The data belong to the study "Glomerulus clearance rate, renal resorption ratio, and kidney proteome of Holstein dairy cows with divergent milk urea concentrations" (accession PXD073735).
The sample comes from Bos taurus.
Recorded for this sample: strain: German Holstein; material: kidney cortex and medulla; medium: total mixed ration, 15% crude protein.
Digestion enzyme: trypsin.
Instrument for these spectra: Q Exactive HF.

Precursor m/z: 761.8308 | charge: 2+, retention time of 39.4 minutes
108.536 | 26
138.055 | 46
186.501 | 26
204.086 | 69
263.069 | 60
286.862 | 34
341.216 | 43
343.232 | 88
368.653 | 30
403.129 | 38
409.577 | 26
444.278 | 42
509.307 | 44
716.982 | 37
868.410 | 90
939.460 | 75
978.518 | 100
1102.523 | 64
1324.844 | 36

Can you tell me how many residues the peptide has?
13 residues.

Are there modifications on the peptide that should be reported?
Yes, it is modified: oxidation on M1 and propionamide on C7.

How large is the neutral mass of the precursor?
The value is 1521.647 Da, the product of (m/z − 1.00728) and 2.

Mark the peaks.
y3 = 343.232, y4 = 444.278, y7 = 868.410, y8 = 939.460, y9 = 1102.523, b2 = 263.069, b4-H2O = 403.129

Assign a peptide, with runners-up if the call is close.
M[+15.9949]DGTYAC[+71.0371]SYTPVK
Confidence: confident